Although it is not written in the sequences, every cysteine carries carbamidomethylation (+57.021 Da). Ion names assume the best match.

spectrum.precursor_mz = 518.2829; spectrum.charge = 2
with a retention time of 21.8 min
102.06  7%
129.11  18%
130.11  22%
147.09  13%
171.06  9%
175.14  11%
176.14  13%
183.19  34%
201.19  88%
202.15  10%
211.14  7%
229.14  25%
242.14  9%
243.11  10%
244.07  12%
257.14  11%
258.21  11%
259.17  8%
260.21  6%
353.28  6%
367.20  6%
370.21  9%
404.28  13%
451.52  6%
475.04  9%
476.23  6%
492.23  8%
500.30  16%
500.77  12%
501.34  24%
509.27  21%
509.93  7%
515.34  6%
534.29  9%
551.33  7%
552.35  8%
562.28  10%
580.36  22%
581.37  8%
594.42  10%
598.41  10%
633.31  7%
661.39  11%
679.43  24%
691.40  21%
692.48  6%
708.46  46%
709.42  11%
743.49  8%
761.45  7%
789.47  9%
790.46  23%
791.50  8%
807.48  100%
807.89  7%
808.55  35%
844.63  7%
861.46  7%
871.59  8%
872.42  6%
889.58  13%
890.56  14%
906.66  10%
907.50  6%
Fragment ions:
y6: 807.48
a2: 201.19
y5: 708.46
b2: 229.14
y6-NH3: 790.46
y1-NH3: 130.11
b5-H2O: 580.36
parent-H2O 2+: 509.27
y5-NH3: 691.40
y1-H2O: 129.11
y6 2+: 404.28
b7 or y7-NH3: 889.58
y1: 147.09
y2-NH3: 258.21
y5 isotope: 709.42
y2-H2O: 257.14
b5: 598.41
y4: 594.42
y7: 906.66
y6-H2O: 789.47
b6-H2O: 743.49
y6-NH3 isotope: 791.50
b7-H2O: 871.59
a1: 102.06
b2-H2O: 211.14
a7: 861.46
b6: 761.45
y7 isotope: 907.50
y5-NH3 isotope: 692.48
Plausible peptides:
  EVVNRYQK (confidence 99%)
Modified residues: none | Molecular formula: C45H74N14O14 | Calculated mass: 1034.5509 Da | Precursor mass error: +0.3 ppm | Bond coverage: 7 of 7 | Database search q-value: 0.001 | Taxon: Chlamydomonas reinhardtii | Residues the ladder does not order: none

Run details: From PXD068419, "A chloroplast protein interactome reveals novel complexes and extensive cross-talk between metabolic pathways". Material from Chlamydomonas reinhardtii was analysed. The sample: material: cells; genotype: expressing Venus-3xFLAG-tagged chloroplast protein; treatment: anti-FLAG affinity purification; medium: TP medium, air bubbling, 150 umol photons m-2 s-1 light; extract: FLAG pull-down eluate, in-gel tryptic digest. Protease: trypsin. Measurements were performed with Orbitrap Fusion Lumos as the instrument. Fragment tolerance: 0.5 m/z.